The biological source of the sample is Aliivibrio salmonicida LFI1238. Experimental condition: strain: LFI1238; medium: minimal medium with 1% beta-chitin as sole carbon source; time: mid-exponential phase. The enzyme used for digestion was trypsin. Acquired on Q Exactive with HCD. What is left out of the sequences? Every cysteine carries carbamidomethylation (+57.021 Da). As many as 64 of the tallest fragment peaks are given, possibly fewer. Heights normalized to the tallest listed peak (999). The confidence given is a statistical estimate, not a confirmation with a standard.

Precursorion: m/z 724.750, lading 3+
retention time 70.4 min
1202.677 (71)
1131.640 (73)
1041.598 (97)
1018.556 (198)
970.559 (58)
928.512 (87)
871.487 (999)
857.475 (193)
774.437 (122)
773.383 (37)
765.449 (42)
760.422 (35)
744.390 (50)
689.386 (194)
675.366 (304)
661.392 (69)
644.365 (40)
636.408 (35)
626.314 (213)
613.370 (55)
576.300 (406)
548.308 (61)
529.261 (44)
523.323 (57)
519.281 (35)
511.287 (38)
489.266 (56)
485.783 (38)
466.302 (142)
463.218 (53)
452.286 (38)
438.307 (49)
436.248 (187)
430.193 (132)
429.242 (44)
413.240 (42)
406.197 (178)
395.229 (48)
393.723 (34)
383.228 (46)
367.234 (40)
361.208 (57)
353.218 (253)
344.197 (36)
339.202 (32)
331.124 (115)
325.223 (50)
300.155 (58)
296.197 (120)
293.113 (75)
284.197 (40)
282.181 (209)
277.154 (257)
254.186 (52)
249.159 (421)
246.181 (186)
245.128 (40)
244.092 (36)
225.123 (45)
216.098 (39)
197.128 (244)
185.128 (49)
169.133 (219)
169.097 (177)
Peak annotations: 246.181 (y2); 361.208 (y3); 489.266 (y4); 675.366 (y6); 774.437 (y7); 871.487 (y8); 436.248 (y8(2+)); 1018.556 (y9); 1131.640 (y10); 1202.677 (y11); 277.154 (b2); 406.197 (b3); 519.281 (b4); 576.300 (b5); 689.386 (b6); 857.475 (b8); 970.559 (b9); 1041.598 (b10); 249.159 (a2); 548.308 (a5); 661.392 (a6); 169.097 (int PA); 169.133 (int PV-28); 185.128 (int AI); 197.128 (int PV); 216.098 (int SQ); 244.092 (int QD); 245.128 (int FP); 282.181 (int IPA); 284.197 (int LGI); 293.113 (int YE); 296.197 (int PVV); 300.155 (int ELG); 331.124 (int SQD); 339.202 (int GIPA); 344.197 (int FPV); 353.218 (int PAIA); 383.228 (int PVVS); 413.240 (int ELGI); 430.193 (int VSQD); 463.218 (int YELG); 466.302 (int PAIAL); 511.287 (int PVVSQ); 613.370 (int PAIALF); 626.314 (int PVVSQD)
Best match: LYELGIPAIALFPVVSQDVK, 99%
Monoisotopic mass: 2171.2242 Da | Explained intensity: 89% | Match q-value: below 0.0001 | Measured neutral mass: 2171.228 Da